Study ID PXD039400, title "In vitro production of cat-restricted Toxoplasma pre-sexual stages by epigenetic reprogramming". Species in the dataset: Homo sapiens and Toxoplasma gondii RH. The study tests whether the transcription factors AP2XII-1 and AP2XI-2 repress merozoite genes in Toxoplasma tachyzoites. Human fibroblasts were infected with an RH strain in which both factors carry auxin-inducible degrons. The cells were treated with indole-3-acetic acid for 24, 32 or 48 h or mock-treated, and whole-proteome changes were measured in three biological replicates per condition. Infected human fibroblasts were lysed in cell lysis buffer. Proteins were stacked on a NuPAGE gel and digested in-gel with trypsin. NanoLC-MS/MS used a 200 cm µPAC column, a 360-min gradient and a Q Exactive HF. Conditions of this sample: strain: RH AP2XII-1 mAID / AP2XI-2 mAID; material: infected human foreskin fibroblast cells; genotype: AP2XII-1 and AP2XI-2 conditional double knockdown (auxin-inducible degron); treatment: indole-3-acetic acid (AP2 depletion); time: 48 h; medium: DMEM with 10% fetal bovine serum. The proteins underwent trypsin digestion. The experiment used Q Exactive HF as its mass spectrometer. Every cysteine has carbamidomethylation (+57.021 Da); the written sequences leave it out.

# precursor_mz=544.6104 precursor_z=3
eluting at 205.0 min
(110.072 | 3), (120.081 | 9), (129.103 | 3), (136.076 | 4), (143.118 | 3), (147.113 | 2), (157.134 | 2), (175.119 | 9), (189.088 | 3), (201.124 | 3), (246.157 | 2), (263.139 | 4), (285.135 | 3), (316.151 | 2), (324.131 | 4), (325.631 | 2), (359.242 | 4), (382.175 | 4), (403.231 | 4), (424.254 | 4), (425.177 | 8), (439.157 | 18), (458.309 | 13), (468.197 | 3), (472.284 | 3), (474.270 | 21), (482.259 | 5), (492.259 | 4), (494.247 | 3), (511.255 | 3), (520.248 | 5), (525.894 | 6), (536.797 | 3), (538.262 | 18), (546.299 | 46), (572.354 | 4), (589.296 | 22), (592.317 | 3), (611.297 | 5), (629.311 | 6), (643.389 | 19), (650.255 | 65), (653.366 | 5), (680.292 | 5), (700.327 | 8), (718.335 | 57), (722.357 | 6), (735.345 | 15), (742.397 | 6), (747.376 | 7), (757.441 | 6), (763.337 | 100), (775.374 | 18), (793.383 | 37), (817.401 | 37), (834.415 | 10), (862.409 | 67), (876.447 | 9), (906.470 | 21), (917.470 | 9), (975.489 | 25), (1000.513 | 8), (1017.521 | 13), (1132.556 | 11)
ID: AVESIDSLVEDAVER
ID confidence: 0.99
PTMs: none; Molecular formula: C68H114N18O28; Monoisotopic mass: 1630.8050 Da; Share of listed intensity explained: 25%; Backbone bonds with an ion: 8 of 14; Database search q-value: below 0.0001; Measured neutral mass: 1630.809 Da
Peak annotations:
(110.072 | 3) n/a, (120.081 | 9) n/a, (129.103 | 3) n/a, (136.076 | 4) n/a, (143.118 | 3) a2, (147.113 | 2) n/a, (157.134 | 2) n/a, (175.119 | 9) y1, (189.088 | 3) n/a, (201.124 | 3) n/a, (246.157 | 2) n/a, (263.139 | 4) n/a, (285.135 | 3) n/a, (316.151 | 2) int. VES, (324.131 | 4) n/a, (325.631 | 2) n/a, (359.242 | 4) n/a, (382.175 | 4) n/a, (403.231 | 4) y3, (424.254 | 4) n/a, (425.177 | 8) n/a, (439.157 | 18) n/a, (458.309 | 13) n/a, (468.197 | 3) n/a, (472.284 | 3) n/a, (474.270 | 21) y4, (482.259 | 5) b5-H2O, (492.259 | 4) n/a, (494.247 | 3) n/a, (511.255 | 3) n/a, (520.248 | 5) n/a, (525.894 | 6) n/a, (536.797 | 3) n/a, (538.262 | 18) n/a, (546.299 | 46) n/a, (572.354 | 4) n/a, (589.296 | 22) y5, (592.317 | 3) n/a, (611.297 | 5) n/a, (629.311 | 6) n/a, (643.389 | 19) n/a, (650.255 | 65) n/a, (653.366 | 5) n/a, (680.292 | 5) n/a, (700.327 | 8) y6-H2O, (718.335 | 57) y6, (722.357 | 6) y13-H2O^2, (735.345 | 15) n/a, (742.397 | 6) n/a, (747.376 | 7) n/a, (757.441 | 6) n/a, (763.337 | 100) n/a, (775.374 | 18) n/a, (793.383 | 37) n/a, (817.401 | 37) y7, (834.415 | 10) n/a, (862.409 | 67) n/a, (876.447 | 9) n/a, (906.470 | 21) n/a, (917.470 | 9) n/a, (975.489 | 25) n/a, (1000.513 | 8) y9-NH3, (1017.521 | 13) y9, (1132.556 | 11) y10